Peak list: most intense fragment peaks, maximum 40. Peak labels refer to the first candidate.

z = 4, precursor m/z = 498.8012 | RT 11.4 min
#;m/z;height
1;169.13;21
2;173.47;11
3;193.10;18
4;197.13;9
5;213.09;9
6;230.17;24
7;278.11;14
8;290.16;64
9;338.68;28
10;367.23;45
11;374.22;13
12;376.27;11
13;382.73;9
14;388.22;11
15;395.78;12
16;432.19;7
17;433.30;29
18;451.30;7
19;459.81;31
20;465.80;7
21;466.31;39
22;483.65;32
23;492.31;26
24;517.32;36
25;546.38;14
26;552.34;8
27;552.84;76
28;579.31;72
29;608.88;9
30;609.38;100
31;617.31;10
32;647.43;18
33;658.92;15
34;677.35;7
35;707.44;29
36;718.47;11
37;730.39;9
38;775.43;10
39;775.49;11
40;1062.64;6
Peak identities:
| m/z | ion |
|---|---|
| 169.13 | int(PV-CO) |
| 197.13 | int(PV) |
| 213.09 | int(PD) |
| 230.17 | tag ion |
| 290.16 | b3^2+ |
| 338.68 | b4^2+ |
| 367.23 | b1 |
| 376.27 | y1 |
| 388.22 | b5^2+ |
| 395.78 | y3^2+ |
| 451.30 | y4-NH3^2+ |
| 459.81 | y4^2+ |
| 517.32 | y5^2+ |
| 552.84 | y6^2+ |
| 579.31 | b3 |
| 609.38 | y7^2+ |
| 658.92 | y8^2+ |
| 707.44 | y9^2+ |
| 775.43 | b5 |
Peptide candidates:
  [TMT6plex]-HPDPVLADQGK[TMT6plex]K[TMT6plex] | firm
Modifications: a TMT 6/10/11-plex tag on the N-terminus, a TMT 6/10/11-plex tag on K11 and a TMT 6/10/11-plex tag on K12
Elemental formula: C81[13C]12H153N20[15N]3O24
Matched intensity: 66%
Backbone bonds with an ion: 9 of 11

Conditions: The sample under study is from Thermochaetoides thermophila. Sample conditions: strain: CGMCC 3.17990; material: mycelium; medium: CCM medium; time: 3 days growth; temperature: 30, 50 and 55 °C mixed in one TMT set; fraction: 1. The digestion used trypsin. Precursors were fragmented using HCD; instrument: Q Exactive Plus.